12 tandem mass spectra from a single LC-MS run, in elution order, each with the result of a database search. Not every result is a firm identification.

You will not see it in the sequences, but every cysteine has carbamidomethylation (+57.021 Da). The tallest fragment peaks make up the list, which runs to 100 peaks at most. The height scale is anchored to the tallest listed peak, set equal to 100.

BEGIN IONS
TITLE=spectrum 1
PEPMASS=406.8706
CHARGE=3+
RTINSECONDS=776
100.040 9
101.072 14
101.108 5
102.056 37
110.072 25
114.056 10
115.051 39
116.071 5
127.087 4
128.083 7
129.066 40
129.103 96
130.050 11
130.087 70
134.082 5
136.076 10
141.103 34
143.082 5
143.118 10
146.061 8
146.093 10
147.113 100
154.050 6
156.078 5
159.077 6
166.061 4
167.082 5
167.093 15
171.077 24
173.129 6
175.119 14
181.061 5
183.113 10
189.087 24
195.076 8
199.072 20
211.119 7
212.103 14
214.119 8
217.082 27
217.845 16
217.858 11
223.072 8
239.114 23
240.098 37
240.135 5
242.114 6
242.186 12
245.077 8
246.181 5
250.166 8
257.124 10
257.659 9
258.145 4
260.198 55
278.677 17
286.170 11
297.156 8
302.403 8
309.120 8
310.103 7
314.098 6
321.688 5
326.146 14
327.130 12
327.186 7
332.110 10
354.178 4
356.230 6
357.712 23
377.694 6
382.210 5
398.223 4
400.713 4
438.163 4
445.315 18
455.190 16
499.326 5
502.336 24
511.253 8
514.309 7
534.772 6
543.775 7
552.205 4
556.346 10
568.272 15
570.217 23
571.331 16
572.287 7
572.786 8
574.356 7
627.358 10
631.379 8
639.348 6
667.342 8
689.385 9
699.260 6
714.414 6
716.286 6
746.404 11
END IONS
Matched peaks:
- 147.11: y1 +K
- 260.20: y2 +L
- 502.34: y3 +K(gg)
- 631.38: y4 +E
- 746.40: y5 +D
- 257.12: b2 +QQ
- 129.10: y1-H2O
- 130.09: y1-NH3
- 242.19: y2-H2O
- 239.11: b2-H2O
- 240.10: b2-NH3
- 326.15: b3-H2O
- 327.13: b3-NH3
- 455.19: b4-H2O
- 570.22: b5-H2O
- 699.26: b6-H2O
- 101.07: a1
- 314.10: SED-H2O internal
- 332.11: SED internal
- 101.11: Imm-K
- 102.06: Imm-E
Possible sequences:
#1 QQSEDEK(gg)LK - firm, 98%
Chemical formula: C49H83N15O21
Order not fixed by the main ion series: S3-E4

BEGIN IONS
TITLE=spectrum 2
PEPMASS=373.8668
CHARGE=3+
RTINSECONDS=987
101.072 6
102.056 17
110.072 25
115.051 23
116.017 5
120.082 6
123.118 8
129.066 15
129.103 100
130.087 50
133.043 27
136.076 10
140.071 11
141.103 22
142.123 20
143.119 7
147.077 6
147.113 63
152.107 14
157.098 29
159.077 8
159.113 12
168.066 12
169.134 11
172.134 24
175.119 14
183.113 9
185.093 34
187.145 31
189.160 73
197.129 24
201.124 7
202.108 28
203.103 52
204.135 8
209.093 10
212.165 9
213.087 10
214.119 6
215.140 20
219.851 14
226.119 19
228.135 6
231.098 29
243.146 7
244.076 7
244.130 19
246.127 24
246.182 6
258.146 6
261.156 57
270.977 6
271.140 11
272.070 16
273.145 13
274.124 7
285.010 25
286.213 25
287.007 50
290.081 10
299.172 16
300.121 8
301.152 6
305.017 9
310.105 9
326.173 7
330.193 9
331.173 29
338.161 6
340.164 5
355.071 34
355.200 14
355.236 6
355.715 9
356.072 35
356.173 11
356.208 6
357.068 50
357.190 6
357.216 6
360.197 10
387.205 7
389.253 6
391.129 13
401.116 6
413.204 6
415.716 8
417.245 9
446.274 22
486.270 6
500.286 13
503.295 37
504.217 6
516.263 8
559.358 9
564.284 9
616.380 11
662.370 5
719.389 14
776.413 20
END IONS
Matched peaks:
- 147.11: y1 +K
- 261.16: y2 +N
- 503.30: y3 +K(gg)
- 616.38: y4 +I
- 776.41: y5 +C
- 215.14: b2 +LT
- 504.22: b4 +EC
- 129.10: y1-H2O
- 130.09: y1-NH3
- 243.15: y2-H2O
- 244.13: y2-NH3
- 486.27: y3-NH3
- 197.13: b2-H2O
- 326.17: b3-H2O
- 187.15: a2
- 391.13: TEC internal
- 516.26: CIK(gg) internal
- 102.06: Imm-E
- 133.04: Imm-C(cam)
Possible sequences:
#1 LTECIK(gg)NK - firm, 98%
Chemical formula: C46H82N14O16S
Order not fixed by the main ion series: L1-T2

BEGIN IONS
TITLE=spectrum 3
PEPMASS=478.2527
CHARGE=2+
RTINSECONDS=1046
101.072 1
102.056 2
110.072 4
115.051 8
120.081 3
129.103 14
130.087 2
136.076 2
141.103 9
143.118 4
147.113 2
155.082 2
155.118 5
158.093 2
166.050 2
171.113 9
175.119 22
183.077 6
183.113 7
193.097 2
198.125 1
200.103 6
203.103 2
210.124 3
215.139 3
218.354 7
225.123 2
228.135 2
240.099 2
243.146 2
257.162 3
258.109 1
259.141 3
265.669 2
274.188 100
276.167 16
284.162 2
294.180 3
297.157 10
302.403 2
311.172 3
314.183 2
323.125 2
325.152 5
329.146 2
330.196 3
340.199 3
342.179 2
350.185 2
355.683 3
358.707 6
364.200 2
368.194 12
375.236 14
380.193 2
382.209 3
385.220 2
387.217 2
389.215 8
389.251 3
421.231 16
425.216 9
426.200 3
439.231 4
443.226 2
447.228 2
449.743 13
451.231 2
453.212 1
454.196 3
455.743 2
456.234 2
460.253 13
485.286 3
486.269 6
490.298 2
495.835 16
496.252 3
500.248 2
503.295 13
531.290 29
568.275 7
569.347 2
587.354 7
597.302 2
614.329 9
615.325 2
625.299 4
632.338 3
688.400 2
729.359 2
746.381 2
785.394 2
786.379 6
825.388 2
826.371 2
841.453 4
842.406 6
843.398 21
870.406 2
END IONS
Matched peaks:
- 175.12: y1 +R
- 274.19: y2 +V
- 389.22: y3 +D
- 460.25: y4 +A
- 531.29: y5 +A
- 387.22: y6++ +K(gg)
- 183.08: b2 +(pyro)-QA
- 425.22: b3 +K(gg)
- 496.25: b4 +A
- 158.09: y1-NH3
- 257.16: y2-NH3
- 443.23: y4-NH3
- 166.05: b2-NH3
- 155.08: a2
- 258.11: AAD internal
- 385.22: AK(gg)A internal
- 500.25: K(gg)AAD internal
- 101.07: Imm-Q
Possible sequences:
#1 (pyro)-QAK(gg)AADVR - good, 90%
Chemical formula: C39H66N14O14
Order not fixed by the main ion series: Q1-A2

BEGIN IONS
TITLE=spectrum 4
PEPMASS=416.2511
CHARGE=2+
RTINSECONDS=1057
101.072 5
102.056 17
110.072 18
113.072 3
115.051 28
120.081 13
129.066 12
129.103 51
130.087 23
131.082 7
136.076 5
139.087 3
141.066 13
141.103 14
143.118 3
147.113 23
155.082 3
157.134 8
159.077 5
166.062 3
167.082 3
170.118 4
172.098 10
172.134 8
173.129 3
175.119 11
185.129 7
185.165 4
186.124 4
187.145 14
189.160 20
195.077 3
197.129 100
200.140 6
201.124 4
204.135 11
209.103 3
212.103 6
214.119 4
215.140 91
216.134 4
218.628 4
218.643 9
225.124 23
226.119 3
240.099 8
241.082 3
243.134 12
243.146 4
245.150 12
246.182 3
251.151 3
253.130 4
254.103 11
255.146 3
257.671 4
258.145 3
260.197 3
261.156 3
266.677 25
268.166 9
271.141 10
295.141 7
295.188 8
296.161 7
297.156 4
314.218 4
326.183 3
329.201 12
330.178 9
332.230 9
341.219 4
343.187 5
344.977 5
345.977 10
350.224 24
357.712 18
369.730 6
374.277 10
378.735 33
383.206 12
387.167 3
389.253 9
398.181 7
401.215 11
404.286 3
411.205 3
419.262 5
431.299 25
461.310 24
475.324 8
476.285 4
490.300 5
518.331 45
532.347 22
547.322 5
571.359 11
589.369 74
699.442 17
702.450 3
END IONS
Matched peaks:
- 147.11: y1 +K
- 260.20: y2 +L
- 532.35: y5 +SKG
- 266.68: y5++
- 589.37: y6 +G
- 295.19: y6++
- 702.45: y7 +L
- 243.13: b2 +EL
- 258.15: b5++ +GSK
- 129.10: y1-H2O
- 130.09: y1-NH3
- 257.67: y5-H2O++
- 571.36: y6-H2O
- 225.12: b2-H2O
- 102.06: a1
- 215.14: a2
- 330.18: GSKG internal
Possible sequences:
#1 ELGSKGLK - tentative, 60%
#2 ELNSLKK - speculative, 10%
More than one sequence is compatible with the scan.

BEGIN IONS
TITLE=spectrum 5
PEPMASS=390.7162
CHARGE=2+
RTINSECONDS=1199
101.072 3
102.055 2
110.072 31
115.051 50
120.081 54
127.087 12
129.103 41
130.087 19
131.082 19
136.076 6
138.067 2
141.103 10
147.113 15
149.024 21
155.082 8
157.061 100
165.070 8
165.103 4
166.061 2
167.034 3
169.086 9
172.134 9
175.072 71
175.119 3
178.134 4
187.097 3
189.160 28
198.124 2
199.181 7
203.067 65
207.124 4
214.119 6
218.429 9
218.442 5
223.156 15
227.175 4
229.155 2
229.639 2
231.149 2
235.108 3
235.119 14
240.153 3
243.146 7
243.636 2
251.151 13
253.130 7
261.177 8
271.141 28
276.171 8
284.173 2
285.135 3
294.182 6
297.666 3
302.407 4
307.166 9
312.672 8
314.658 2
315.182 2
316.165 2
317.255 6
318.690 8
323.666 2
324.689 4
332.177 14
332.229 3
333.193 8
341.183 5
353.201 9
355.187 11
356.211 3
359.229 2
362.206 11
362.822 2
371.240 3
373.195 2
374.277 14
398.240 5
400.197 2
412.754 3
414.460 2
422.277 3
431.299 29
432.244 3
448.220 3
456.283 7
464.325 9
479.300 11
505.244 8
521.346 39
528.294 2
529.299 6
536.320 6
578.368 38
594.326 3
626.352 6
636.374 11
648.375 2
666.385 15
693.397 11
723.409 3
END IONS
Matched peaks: none made
Possible sequences: no reliable match

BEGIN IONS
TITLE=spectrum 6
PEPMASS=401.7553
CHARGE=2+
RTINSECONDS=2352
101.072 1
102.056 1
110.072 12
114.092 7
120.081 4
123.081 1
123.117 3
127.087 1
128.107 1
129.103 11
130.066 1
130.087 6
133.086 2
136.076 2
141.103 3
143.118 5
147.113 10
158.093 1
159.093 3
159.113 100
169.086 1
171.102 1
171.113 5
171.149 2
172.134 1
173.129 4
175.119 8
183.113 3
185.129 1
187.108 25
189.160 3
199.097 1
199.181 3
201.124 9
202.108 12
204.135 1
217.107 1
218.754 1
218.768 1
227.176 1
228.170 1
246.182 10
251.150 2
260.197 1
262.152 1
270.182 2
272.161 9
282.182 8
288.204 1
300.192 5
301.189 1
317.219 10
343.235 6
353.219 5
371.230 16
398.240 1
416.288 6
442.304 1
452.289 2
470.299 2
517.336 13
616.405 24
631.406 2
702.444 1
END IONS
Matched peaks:
- 147.11: y1 +K
- 246.18: y2 +V
- 317.22: y3 +A
- 416.29: y4 +V
- 517.34: y5 +T
- 616.41: y6 +V
- 187.11: b2 +SV
- 129.10: y1-H2O
- 130.09: y1-NH3
- 228.17: y2-H2O
- 300.19: y3-NH3
- 159.11: a2
- 143.12: VA-CO internal
- 171.11: VA internal
- 173.13: VT-CO internal
- 183.11: VT-H2O internal
- 201.12: VT internal
- 270.18: VAV internal
- 272.16: TVA internal
- 371.23: VTVA internal
Possible sequences:
#1 SVVTVAVK - good, 95%
Chemical formula: C36H67N9O11
Order not fixed by the main ion series: S1-V2

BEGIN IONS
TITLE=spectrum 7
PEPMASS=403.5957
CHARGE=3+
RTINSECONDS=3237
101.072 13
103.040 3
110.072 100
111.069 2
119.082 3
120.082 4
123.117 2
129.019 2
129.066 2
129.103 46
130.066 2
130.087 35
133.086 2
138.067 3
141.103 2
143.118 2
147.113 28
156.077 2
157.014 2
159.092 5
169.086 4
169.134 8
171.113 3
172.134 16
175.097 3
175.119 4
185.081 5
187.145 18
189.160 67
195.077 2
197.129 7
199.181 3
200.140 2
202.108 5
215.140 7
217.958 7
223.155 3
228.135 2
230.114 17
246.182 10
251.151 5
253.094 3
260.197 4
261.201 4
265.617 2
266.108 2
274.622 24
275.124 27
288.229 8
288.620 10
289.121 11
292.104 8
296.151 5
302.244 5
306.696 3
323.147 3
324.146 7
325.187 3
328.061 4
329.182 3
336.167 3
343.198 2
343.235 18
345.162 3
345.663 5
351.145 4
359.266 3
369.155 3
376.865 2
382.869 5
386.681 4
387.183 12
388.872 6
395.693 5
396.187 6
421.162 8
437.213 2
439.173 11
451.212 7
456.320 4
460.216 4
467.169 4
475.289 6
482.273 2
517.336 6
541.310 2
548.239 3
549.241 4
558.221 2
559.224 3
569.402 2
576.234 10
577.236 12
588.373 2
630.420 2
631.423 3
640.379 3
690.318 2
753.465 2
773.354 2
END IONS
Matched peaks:
- 147.11: y1 +K
- 246.18: y2 +V
- 343.24: y3 +P
- 456.32: y4 +I
- 569.40: y5 +L
- 171.11: b2 +LG
- 541.31: b4 +QK(gg)
- 640.38: b5 +V
- 753.47: b6 +L
- 129.10: y1-H2O
- 130.09: y1-NH3
- 143.12: a2
- 101.07: Imm-Q
Possible sequences:
#1 LGQK(gg)VLIPVK - good, 90%
Chemical formula: C56H101N15O14
Order not fixed by the main ion series: L1-G2, Q3-K4

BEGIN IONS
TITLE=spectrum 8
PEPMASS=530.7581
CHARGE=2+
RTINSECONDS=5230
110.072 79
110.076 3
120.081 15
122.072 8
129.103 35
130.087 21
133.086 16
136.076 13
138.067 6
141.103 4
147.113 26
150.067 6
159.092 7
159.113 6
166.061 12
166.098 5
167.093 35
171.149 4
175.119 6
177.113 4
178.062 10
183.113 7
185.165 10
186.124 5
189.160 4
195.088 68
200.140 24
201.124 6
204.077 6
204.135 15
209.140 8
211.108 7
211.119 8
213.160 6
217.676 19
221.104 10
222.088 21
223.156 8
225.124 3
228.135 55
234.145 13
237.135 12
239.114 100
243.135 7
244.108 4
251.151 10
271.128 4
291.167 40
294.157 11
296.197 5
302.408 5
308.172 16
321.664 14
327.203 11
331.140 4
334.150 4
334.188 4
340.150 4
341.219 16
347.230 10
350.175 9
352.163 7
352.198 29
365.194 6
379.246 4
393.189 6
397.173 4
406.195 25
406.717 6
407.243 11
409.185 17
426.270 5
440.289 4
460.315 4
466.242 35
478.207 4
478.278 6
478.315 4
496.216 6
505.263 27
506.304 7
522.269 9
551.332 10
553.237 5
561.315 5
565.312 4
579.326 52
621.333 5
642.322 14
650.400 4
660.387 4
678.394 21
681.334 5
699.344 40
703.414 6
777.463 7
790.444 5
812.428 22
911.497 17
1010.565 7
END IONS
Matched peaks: none made
Possible sequences: no peptide assigned

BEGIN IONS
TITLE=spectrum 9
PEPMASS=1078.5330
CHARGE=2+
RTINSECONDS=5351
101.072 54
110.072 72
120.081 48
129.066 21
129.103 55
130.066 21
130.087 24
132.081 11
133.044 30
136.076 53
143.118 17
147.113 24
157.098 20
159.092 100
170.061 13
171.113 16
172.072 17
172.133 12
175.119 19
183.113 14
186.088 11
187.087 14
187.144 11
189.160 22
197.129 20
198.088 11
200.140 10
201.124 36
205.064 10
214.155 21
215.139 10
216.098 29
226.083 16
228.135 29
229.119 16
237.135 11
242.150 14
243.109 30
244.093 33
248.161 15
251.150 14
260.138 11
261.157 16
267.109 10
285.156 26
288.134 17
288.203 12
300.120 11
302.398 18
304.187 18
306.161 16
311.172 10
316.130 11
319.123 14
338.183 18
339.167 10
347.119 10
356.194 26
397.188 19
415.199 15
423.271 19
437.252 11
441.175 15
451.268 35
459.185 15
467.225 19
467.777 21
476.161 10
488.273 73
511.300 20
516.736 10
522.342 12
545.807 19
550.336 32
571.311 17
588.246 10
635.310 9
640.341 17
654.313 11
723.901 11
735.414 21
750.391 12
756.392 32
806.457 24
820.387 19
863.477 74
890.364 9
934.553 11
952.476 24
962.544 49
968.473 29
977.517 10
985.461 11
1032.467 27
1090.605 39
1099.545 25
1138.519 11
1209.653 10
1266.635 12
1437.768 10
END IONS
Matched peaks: none made
Possible sequences: no reliable match

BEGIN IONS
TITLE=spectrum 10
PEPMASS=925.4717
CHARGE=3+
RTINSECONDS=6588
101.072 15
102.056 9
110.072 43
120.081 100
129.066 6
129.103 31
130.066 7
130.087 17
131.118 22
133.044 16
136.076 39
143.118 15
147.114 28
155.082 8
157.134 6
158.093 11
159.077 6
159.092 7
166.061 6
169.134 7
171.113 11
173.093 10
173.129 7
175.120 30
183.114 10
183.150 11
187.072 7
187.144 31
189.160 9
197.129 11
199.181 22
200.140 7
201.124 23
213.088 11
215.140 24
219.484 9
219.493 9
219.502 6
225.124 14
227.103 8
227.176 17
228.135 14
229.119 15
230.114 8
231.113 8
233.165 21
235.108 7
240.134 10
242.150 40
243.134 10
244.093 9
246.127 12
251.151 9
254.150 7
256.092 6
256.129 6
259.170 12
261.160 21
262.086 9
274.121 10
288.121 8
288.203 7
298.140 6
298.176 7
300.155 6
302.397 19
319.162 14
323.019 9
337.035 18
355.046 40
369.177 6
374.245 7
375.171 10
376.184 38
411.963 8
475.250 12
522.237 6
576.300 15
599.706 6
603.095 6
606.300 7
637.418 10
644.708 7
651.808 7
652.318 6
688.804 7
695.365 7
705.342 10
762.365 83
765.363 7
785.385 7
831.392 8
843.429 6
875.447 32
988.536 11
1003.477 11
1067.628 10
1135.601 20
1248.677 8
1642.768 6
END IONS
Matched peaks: none made
Possible sequences: no confident match

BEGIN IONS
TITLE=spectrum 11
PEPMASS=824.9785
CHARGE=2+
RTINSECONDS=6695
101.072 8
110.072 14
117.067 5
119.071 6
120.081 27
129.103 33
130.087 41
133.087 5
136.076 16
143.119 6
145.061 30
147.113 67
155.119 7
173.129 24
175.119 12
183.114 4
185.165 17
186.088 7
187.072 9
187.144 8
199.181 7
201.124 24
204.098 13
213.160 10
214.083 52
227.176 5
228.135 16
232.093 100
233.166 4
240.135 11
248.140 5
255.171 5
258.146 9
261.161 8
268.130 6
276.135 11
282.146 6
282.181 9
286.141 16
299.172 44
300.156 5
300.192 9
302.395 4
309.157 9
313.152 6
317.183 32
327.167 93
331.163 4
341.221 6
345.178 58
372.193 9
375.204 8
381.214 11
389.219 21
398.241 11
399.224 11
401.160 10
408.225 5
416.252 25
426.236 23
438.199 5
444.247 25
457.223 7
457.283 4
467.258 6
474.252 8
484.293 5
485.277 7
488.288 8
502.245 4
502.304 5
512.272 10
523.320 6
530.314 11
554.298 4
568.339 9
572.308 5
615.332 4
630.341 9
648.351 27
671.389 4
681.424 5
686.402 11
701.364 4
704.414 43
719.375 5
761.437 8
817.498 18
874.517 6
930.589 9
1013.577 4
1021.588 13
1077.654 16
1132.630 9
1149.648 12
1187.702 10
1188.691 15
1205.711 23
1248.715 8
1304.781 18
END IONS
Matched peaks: none made
Possible sequences: unknown

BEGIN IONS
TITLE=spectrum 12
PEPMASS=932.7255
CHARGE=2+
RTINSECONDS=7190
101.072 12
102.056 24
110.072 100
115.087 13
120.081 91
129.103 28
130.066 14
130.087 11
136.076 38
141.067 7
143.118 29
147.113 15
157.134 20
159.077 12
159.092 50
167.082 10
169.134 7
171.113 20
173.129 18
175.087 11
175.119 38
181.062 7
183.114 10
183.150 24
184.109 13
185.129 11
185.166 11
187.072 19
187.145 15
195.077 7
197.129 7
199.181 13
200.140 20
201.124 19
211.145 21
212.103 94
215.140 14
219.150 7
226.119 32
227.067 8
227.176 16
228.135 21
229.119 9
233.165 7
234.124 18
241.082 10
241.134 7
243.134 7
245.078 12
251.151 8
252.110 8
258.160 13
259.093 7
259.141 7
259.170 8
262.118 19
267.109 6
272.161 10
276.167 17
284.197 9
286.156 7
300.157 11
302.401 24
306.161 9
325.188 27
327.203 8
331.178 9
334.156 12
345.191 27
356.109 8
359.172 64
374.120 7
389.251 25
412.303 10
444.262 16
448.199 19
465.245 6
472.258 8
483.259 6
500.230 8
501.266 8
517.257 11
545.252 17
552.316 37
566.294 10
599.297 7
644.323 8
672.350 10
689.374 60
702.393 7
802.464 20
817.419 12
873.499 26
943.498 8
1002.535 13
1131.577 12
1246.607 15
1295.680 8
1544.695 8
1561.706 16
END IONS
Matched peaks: none made
Possible sequences: none found

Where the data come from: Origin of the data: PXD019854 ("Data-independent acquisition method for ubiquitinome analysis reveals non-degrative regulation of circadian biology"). The sample was sourced from Homo sapiens. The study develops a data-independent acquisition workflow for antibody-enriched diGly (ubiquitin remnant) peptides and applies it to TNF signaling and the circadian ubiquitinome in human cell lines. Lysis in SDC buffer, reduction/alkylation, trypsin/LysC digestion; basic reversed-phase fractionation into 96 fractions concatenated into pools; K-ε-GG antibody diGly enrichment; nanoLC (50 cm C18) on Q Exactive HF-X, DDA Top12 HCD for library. Recorded for this sample: strain: U2OS; material: cells; treatment: MG132 (proteasome inhibitor); dose: 10 µM; time: 4 h; medium: DMEM with 10% fetal bovine serum; extract: diGly (K-ε-GG) antibody enrichment; fraction: pool P2. Peptides were generated by digestion with trypsin. Tandem mass spectra were obtained by HCD.